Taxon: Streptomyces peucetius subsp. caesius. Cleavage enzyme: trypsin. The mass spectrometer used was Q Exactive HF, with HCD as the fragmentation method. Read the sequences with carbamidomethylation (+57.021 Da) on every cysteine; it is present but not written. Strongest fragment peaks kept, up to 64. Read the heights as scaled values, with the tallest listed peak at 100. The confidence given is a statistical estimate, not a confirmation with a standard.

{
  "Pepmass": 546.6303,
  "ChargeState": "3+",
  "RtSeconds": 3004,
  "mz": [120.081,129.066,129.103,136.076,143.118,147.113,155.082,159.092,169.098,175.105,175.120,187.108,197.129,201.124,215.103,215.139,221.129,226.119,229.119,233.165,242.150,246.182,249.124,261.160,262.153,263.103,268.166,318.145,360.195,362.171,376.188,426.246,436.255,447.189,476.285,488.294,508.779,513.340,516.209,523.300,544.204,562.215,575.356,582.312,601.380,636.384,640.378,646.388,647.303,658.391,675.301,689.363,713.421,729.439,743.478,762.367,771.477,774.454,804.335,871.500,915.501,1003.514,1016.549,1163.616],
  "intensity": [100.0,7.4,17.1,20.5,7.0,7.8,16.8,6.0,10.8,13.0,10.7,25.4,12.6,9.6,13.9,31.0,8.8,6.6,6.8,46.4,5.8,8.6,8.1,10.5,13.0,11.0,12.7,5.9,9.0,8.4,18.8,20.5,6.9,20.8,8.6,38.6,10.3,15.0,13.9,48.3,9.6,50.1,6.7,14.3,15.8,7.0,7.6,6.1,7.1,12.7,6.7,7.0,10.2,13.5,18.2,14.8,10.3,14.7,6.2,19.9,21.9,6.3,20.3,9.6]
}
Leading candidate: LFDVFTGEQIGAGRK
Confidence in the match: high, 99%
Other candidates: n/a
Chemical formula: C74H116N20O22; Monoisotopic mass: 1636.8573 Da; Error: +7.2 ppm; Share of listed intensity explained: 37%; Cleavages seen: 9 of 14; Order not shown by the fragments: L1-F2, G7-E8, G11-R14
Annotated peaks: F immonium at 120.081, y1-H2O at 129.103, y1 at 147.113, a2 at 233.165, IGA internal at 242.150, b2 at 261.160, FDV internal at 362.171, b3 at 376.188, y5 at 488.294, y10 2+ at 508.779, y11 2+ at 582.312, y6 at 601.380, y13 2+ at 689.363, y7 at 729.439, y9 at 915.501, y10 at 1016.549, y11 at 1163.616
Likely co-fragmented peptide: KLDFEEIQIPPGPR, charge 3, m/z 546.97; its peaks: y1 at 175.120, y4 at 426.246, y5 at 523.300, y6 at 636.384, b6 at 762.367, b8 at 1003.514